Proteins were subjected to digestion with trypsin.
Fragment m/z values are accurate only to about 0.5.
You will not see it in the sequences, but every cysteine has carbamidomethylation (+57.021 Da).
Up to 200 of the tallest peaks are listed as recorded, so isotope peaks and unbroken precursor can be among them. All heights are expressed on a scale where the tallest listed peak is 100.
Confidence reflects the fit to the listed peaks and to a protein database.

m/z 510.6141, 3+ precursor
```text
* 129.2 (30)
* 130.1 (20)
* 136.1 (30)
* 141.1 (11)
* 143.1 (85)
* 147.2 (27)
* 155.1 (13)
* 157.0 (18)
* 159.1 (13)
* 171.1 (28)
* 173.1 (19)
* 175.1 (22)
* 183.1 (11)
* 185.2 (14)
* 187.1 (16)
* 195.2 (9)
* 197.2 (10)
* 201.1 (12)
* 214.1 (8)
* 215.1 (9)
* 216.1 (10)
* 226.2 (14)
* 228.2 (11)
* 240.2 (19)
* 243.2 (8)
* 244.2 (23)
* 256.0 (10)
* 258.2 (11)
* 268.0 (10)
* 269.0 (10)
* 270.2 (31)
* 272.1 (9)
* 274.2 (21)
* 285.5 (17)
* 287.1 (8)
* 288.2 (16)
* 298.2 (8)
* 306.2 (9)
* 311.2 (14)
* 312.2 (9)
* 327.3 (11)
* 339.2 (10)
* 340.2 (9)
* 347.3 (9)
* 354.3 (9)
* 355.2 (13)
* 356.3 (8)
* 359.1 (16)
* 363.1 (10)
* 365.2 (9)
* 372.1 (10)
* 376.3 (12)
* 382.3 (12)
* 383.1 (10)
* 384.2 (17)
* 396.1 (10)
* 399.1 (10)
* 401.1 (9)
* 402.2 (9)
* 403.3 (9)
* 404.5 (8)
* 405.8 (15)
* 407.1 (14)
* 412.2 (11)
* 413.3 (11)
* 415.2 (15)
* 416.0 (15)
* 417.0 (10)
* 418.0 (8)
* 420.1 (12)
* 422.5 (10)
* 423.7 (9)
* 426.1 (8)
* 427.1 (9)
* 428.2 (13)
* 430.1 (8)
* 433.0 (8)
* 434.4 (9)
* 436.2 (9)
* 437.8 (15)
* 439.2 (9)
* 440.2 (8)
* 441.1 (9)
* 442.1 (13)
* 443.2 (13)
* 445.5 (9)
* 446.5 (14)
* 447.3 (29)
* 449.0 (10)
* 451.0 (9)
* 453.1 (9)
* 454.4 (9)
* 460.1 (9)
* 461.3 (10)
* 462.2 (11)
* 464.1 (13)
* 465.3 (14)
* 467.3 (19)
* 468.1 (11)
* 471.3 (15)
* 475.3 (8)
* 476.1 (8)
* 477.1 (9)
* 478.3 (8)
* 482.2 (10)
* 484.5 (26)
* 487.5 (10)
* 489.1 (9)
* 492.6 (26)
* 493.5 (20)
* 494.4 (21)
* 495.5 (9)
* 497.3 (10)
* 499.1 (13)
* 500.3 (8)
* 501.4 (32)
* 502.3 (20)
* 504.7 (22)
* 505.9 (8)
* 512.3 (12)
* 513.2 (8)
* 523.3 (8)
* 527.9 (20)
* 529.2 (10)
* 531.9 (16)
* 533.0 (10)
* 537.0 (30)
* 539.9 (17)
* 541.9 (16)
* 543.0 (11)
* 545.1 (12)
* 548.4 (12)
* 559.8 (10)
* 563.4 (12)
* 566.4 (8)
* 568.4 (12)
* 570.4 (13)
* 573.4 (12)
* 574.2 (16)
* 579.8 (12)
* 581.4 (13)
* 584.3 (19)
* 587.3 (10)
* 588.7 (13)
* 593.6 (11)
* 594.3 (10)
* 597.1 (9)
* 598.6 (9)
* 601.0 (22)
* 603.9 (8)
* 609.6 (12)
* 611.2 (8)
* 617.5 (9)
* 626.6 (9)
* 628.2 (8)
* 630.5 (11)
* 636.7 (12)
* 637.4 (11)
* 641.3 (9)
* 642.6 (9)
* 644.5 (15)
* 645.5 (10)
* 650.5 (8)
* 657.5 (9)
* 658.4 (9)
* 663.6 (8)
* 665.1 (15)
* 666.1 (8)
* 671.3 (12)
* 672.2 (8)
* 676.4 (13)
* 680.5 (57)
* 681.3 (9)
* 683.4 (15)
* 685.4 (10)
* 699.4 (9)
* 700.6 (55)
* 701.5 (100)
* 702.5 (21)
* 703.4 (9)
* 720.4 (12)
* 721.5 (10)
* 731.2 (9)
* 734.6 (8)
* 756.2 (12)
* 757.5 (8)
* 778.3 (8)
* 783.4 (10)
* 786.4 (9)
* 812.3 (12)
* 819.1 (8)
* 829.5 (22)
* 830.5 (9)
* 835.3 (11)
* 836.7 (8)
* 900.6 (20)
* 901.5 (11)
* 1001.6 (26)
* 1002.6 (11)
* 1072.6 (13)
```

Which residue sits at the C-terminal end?
R, arginine.

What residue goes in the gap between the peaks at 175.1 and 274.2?
A residue mass of 99.1, that of valine (V), matches the observed gap of 99.1.

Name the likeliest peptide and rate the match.
* AVSSLATAKGGPSEVR, probability 99%

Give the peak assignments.
143.1: a(2), 171.1: b(2), 175.1: y(1), 258.2: b(3), 274.2: y(2), 403.3: y(3), 501.4: y(10)++, 537.0: y(11)++, 587.3: y(5), 644.5: y(6), 680.5: y(14)++, 701.5: y(7) or b(8), 829.5: y(8) or b(9), 900.6: y(9), 901.5: y(9) isotope, 1001.6: y(10), 1002.6: y(10) isotope, 1072.6: y(11)

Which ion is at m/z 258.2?
m/z 258.2 is labelled b(3), which refers to the first 3 residues (AVS), charge 1+.

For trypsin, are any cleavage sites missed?
Missed sites: 1, after K9.